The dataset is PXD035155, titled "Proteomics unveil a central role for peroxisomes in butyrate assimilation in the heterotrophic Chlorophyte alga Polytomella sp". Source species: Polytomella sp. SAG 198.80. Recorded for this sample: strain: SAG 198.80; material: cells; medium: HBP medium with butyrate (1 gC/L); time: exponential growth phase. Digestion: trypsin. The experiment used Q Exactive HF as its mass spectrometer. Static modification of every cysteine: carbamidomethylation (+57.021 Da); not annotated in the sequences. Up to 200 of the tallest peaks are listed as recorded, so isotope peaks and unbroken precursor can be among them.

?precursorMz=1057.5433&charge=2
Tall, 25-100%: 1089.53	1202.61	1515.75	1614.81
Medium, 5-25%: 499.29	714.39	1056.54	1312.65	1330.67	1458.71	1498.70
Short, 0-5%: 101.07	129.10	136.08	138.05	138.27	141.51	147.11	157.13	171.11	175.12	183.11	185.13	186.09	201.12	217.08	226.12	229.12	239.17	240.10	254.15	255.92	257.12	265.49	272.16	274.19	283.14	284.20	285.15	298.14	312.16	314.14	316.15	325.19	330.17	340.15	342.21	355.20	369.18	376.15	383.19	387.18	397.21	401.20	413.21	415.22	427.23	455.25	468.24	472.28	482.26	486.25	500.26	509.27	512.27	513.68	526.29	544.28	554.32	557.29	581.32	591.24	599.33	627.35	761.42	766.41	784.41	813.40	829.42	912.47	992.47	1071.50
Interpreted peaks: 175.12 -> y1, 274.19 -> y2, 499.29 -> y4, 627.35 -> y5, 714.39 -> y6, 829.42 -> y7, 992.47 -> y8, 1089.53 -> y9, 1202.61 -> y10, 1330.67 -> y11, 1458.71 -> y12, 1515.75 -> y13, 1614.81 -> y14, 185.13 -> b2, 272.16 -> b3, 401.20 -> b4, 500.26 -> b5, 599.33 -> b6, 784.41 -> b8, 912.47 -> b9, 1071.50 -> y9-H2O, 1312.65 -> y11-H2O, 1498.70 -> y13-NH3, 254.15 -> b3-H2O, 383.19 -> b4-H2O, 482.26 -> b5-H2O, 581.32 -> b6-H2O, 766.41 -> b8-H2O, 157.13 -> a2, 472.28 -> a5, 183.11 -> int LS-H2O, 186.09 -> int GQ, 201.12 -> int LS, 217.08 -> int SE, 226.12 -> int QP, 229.12 -> int EV, 257.12 -> int QQ, 285.15 -> int VGQ, 298.14 -> int SEV-H2O, 312.16 -> int LSE-H2O, 314.14 -> int GQQ, 316.15 -> int SEV, 325.19 -> int PQV, 330.17 -> int LSE, 376.15 -> int PYD, 413.21 -> int VGQQ, 415.22 -> int SEVV, 427.23 -> int GQQL, 591.24 -> int PYDSQ, 101.07 -> immonium Q, 136.08 -> immonium Y
Best candidate: ALSEVVGQQLPYDSQPQVR
Certainty: high, 99%
Share of listed intensity explained: 94%
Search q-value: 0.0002
Observed mass: 2113.072 Da
Order not fixed by the main ion series: A1-L2, P16-Q17